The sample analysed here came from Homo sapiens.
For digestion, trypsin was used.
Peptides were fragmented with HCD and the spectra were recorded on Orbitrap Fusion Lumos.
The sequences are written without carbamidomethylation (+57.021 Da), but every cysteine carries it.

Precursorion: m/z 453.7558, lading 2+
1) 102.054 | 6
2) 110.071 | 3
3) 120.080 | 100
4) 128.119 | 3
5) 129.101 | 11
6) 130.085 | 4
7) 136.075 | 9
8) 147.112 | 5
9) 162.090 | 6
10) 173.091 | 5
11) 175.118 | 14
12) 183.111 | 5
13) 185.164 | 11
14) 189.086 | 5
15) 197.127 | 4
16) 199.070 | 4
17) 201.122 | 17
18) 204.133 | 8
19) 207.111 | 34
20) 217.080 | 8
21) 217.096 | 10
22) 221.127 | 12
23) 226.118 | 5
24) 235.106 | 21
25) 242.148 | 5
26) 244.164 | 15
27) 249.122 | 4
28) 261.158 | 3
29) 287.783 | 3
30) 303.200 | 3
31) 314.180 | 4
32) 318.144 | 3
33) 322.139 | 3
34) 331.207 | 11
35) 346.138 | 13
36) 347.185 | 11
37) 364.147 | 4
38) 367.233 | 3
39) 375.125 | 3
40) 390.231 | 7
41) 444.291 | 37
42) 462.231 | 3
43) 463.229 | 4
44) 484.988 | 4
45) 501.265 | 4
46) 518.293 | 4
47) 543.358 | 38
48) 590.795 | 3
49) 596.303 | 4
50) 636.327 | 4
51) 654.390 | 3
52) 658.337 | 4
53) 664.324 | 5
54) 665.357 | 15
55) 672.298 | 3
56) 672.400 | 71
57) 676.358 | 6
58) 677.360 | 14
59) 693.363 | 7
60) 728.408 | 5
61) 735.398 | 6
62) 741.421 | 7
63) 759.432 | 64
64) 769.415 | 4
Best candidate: FSEVLK(+27.99)R (good)
Modifications: formylation on K6
Explained intensity: 63%
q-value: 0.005
Protein: Creatine kinase B-type (CKB, P12277)
Residues: 308-314
Organism: Homo sapiens
Observed mass: 905.497 Da
Fragment annotation:
1) 102.054 | 6 "Imm-E"
2) 110.071 | 3 "?"
3) 120.080 | 100 "Imm-F"
4) 128.119 | 3 "?"
5) 129.101 | 11 "?"
6) 130.085 | 4 "?"
7) 136.075 | 9 "?"
8) 147.112 | 5 "?"
9) 162.090 | 6 "?"
10) 173.091 | 5 "?"
11) 175.118 | 14 "y1"
12) 183.111 | 5 "?"
13) 185.164 | 11 "?"
14) 189.086 | 5 "int SE-CO"
15) 197.127 | 4 "?"
16) 199.070 | 4 "int SE-H2O"
17) 201.122 | 17 "?"
18) 204.133 | 8 "?"
19) 207.111 | 34 "a2"
20) 217.080 | 8 "int SE"
21) 217.096 | 10 "b2-H2O"
22) 221.127 | 12 "?"
23) 226.118 | 5 "?"
24) 235.106 | 21 "b2"
25) 242.148 | 5 "?"
26) 244.164 | 15 "?"
27) 249.122 | 4 "?"
28) 261.158 | 3 "?"
29) 287.783 | 3 "?"
30) 303.200 | 3 "?"
31) 314.180 | 4 "y2-NH3"
32) 318.144 | 3 "?"
33) 322.139 | 3 "?"
34) 331.207 | 11 "y2"
35) 346.138 | 13 "b3-H2O"
36) 347.185 | 11 "?"
37) 364.147 | 4 "b3"
38) 367.233 | 3 "?"
39) 375.125 | 3 "?"
40) 390.231 | 7 "?"
41) 444.291 | 37 "y3"
42) 462.231 | 3 "?"
43) 463.229 | 4 "?"
44) 484.988 | 4 "?"
45) 501.265 | 4 "?"
46) 518.293 | 4 "?"
47) 543.358 | 38 "y4"
48) 590.795 | 3 "?"
49) 596.303 | 4 "?"
50) 636.327 | 4 "?"
51) 654.390 | 3 "y5-H2O"
52) 658.337 | 4 "?"
53) 664.324 | 5 "?"
54) 665.357 | 15 "?"
55) 672.298 | 3 "?"
56) 672.400 | 71 "y5"
57) 676.358 | 6 "?"
58) 677.360 | 14 "?"
59) 693.363 | 7 "?"
60) 728.408 | 5 "?"
61) 735.398 | 6 "?"
62) 741.421 | 7 "y6-H2O"
63) 759.432 | 64 "y6"
64) 769.415 | 4 "?"